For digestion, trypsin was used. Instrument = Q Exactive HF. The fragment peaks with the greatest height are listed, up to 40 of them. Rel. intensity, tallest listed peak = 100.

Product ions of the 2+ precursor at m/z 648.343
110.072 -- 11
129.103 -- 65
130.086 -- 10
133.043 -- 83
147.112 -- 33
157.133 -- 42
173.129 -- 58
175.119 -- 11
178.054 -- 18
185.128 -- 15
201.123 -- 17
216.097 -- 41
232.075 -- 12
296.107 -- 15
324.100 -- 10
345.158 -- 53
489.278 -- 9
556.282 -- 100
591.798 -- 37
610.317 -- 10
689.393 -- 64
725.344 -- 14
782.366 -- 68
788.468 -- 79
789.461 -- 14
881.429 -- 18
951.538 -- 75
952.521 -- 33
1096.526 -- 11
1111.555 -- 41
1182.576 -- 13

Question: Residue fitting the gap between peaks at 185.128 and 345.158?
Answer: It works out to 160.030, which fits cysteine (C) with carbamidomethylation (residue mass 160.031).

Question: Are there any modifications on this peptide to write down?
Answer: Yes, record carbamidomethylation on C3.

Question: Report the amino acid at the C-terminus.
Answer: K, that is, lysine.

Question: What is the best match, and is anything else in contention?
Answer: IAC[+57.0215]YVTVRGEK
Assignment confidence: very strong, 99%

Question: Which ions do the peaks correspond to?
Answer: 129.10 = y1-H2O | 130.09 = y1-NH3 | 133.04 = immonium C(cam) | 147.11 = y1 | 157.13 = a2 | 185.13 = b2 | 232.08 = AC[+57.0215] internal | 296.11 = C[+57.0215]Y-CO internal | 324.10 = C[+57.0215]Y internal | 345.16 = b3 | 489.28 = y4 | 556.28 = y9++ | 591.80 = y10++ | 689.39 = y6 | 788.47 = y7 | 1111.56 = y9
Probable second peptide in the scan: TVTNVGDGAATYK/2 at m/z 648.82, with 201.12 = b2 | 610.32 = y6 | 725.34 = y7 | 782.37 = y8 | 1096.53 = y11